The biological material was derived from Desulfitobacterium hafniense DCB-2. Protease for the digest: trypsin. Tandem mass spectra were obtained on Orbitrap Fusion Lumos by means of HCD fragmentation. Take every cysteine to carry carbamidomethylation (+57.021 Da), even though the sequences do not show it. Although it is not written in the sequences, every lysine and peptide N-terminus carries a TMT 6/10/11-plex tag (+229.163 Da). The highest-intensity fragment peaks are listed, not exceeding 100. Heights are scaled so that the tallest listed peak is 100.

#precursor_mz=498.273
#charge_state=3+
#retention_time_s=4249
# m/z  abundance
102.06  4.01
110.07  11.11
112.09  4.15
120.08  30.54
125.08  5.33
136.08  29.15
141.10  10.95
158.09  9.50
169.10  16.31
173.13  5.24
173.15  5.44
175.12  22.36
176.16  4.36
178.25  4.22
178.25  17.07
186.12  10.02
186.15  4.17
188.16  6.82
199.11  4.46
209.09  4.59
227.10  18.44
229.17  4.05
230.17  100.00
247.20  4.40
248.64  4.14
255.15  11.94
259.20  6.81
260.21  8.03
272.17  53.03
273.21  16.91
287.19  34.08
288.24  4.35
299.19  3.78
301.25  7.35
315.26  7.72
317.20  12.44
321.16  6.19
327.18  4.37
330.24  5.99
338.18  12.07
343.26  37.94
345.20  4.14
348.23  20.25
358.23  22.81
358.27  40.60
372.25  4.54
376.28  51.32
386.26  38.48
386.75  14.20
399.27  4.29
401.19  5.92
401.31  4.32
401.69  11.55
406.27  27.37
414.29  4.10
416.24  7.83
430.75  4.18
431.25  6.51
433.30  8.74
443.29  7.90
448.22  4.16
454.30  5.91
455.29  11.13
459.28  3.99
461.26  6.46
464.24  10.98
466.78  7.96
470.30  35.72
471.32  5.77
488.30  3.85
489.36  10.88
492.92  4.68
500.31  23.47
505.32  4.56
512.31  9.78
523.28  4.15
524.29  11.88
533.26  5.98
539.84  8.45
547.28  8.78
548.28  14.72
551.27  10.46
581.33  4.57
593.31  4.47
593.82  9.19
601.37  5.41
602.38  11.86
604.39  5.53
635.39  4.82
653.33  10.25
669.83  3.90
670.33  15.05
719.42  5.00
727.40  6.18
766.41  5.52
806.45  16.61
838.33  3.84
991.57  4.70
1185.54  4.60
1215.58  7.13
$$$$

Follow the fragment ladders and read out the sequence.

With m/z 498.273 and charge 3+, the precursor has a neutral mass of 1491.797 Da.

y ions in order from the C-terminus, measured from water plus a proton (19.018):
y1 175.12: +156.10 = R
y2 338.18: +163.06 = Y
y4 524.29: +186.11 = a gap that could be S + V
y5 653.33: +129.04 = E
y6 766.41: +113.08 = L/I
What remains between the final y ion and the whole peptide (MH+)? 726.39 = a gap, left open

Reading the b ions from the N-terminus, with a proton (1.007) as the start:
b1 287.19: +286.18 = G with the terminal +229.16
b2 358.23: +71.04 = A
b3 455.29: +97.06 = P
b4 512.31: +57.02 = G
b6 727.40: +215.09 = a gap that could be N + T, or Q + S

Putting the steps together: GAPG(215.09 Da)LE(186.11 Da)YR. This is not a full sequence. Read L as L or I.

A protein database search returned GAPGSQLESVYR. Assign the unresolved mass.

The gap of 215.09 is SQ, calculated 215.091.
The gap of 186.11 is SV, calculated 186.100.
Calculated mass 1491.788 Da; observed 1491.797 Da.

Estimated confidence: confident
Peak labels: y1 at 175.12, y2 at 338.18, y4 at 524.29, y5 at 653.33, y6 at 766.41, b1 at 287.19, b2 at 358.23, b3 at 455.29, b4 at 512.31, b6 at 727.40, y1-NH3 at 158.09, y2-NH3 at 321.16, b5-H2O at 581.33, a1 at 259.20, a2 at 330.24, imm. E at 102.06, imm. R-NH3 at 112.09, imm. Y at 136.08, cleaved tag at 230.17